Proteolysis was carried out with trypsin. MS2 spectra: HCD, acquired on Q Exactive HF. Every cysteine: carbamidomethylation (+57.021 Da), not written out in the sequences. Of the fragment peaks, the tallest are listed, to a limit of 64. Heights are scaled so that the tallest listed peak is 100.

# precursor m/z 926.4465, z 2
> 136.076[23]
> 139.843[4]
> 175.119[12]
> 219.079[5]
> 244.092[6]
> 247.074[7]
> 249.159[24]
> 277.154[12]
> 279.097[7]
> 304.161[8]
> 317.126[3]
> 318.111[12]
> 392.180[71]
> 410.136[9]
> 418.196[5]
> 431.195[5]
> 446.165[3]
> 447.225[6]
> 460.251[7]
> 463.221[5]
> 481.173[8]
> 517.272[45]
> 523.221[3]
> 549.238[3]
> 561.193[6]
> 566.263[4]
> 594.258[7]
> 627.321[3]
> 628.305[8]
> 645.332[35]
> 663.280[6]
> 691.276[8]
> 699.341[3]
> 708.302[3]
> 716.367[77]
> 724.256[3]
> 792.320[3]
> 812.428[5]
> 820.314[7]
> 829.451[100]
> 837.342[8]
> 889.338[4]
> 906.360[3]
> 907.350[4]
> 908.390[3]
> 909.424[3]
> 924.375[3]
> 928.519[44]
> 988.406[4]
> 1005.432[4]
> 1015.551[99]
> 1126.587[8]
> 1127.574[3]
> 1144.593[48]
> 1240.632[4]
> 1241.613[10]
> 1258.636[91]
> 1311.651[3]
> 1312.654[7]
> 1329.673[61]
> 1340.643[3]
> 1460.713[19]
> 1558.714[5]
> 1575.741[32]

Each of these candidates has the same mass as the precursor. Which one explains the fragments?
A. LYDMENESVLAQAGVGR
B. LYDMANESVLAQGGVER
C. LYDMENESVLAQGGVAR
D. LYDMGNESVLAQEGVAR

Chosen: B (LYDMANESVLAQGGVER). Matching b and y ions: 7 for A, 21 for B, 7 for C and 7 for D.

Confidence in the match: confident
Annotated peaks:
175.12: y1+
304.16: y2+
460.25: y4+
517.27: y5+
645.33: y6+
716.37: y7+
829.45: y8+
928.52: y9+
1015.55: y10+
1144.59: y11+
1258.64: y12+
1329.67: y13+
1460.71: y14+
1575.74: y15+
277.15: b2+
392.18: b3+
523.22: b4+
594.26: b5+
708.30: b6+
837.34: b7+
924.38: b8+
627.32: y6-H2O+
628.31: y6-NH3+
699.34: y7-NH3+
812.43: y8-NH3+
1126.59: y11-H2O+
1127.57: y11-NH3+
1240.63: y12-H2O+
1241.61: y12-NH3+
1311.65: y13-H2O+
1312.65: y13-NH3+
1558.71: y15-NH3+
691.28: b6-NH3+
820.31: b7-NH3+
906.36: b8-H2O+
907.35: b8-NH3+
1005.43: b9-H2O+
249.16: a2+
566.26: a5+
219.08: internal-DM-CO
244.09: internal-NE
247.07: internal-DM
279.10: internal-YD
317.13: internal-MAN
318.11: internal-DMA
410.14: internal-YDM
481.17: internal-YDMA
136.08: imm(Y)